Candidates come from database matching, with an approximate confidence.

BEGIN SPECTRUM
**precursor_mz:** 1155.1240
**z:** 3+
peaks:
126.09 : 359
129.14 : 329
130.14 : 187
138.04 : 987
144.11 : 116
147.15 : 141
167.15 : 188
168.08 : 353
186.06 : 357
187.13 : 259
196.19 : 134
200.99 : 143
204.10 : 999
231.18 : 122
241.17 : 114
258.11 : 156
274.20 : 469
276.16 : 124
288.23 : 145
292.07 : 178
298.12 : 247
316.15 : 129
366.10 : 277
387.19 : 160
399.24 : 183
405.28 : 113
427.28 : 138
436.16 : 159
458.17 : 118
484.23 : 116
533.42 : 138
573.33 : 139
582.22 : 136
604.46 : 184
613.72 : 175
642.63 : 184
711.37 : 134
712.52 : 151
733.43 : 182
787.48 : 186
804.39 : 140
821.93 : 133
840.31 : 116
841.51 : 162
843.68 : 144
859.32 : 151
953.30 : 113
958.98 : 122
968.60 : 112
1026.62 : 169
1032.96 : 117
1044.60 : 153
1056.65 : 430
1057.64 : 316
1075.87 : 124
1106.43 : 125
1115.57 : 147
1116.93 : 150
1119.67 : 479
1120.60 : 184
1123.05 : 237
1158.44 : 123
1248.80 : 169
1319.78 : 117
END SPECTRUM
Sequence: EGSS(+79.97)EKEEGEQEEGETEAEAEGEEAEAKEEK
How sure: leaning
Next best: EGS(+79.97)SEKEEGEQEEGETEAEAEGEEAEAKEEK, doubtful
The doubt is over which residue is modified.
Taxon: Homo sapiens
Precursor neutral mass: 3462.350 Da
Peak assignments for the first candidate: {"129.14": "y1-H2O", "147.15": "y1", "274.20": "b3", "276.16": "y2", "405.28": "y3", "533.42": "y4", "604.46": "y5", "733.43": "y6", "787.48": "y7-NH3", "804.39": "y7", "968.60": "y18++", "1032.96": "y19++", "1044.60": "y9-H2O or b10-H3PO4", "1119.67": "y10", "1120.60": "y10 13C", "1248.80": "y11", "1319.78": "y12"}

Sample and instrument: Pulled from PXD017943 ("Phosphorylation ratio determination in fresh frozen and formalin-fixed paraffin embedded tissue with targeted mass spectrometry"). Source organism: Homo sapiens. Sample conditions: material: fresh frozen brain tissue; clinical group: normal brain. The mass spectrometer used for acquisition was Orbitrap Fusion Lumos. Fragments were measured at unit resolution, so match them within 0.5 m/z.